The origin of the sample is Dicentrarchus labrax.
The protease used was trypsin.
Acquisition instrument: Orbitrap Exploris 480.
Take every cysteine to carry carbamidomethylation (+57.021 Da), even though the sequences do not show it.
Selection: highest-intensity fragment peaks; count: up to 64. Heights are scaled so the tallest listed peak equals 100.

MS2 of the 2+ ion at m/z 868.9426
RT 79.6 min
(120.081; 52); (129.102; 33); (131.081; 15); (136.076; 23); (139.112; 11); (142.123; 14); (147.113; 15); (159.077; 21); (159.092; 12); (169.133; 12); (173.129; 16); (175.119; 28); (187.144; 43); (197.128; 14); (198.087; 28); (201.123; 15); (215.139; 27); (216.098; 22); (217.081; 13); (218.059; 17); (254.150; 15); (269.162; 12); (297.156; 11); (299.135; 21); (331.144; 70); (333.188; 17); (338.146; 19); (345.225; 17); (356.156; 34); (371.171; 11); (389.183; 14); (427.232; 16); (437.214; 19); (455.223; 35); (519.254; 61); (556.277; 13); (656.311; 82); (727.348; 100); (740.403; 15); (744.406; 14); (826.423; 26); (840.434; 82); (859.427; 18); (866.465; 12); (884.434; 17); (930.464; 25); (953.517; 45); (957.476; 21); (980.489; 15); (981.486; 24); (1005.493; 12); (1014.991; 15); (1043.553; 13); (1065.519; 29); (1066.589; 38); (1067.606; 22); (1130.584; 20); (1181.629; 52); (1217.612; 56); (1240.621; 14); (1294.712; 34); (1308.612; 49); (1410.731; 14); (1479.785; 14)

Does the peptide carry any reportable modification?
No modification to report.

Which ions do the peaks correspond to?
m/z 175.12: y1
m/z 345.23: y3
m/z 744.41: y7
m/z 859.43: y8
m/z 930.46: y9
m/z 1043.55: y10
m/z 1130.58: y11
m/z 1217.61: y12
m/z 389.18: b4-H2O
m/z 120.08: F immonium

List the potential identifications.
FGTTISSLADLNGDGLR
Estimated probability: 0.99
Apparently also in the isolation window: GTGGTVTDFDGDGQLDLLLAHGESAR, charge 3, m/z 868.08; its peaks: b2 159.08, b3 216.10, y3 333.19, y5 519.25, y6 656.31, y7 727.35, y8 840.43, y9 953.52, y11 1181.63, y12 1294.71, y14 1479.79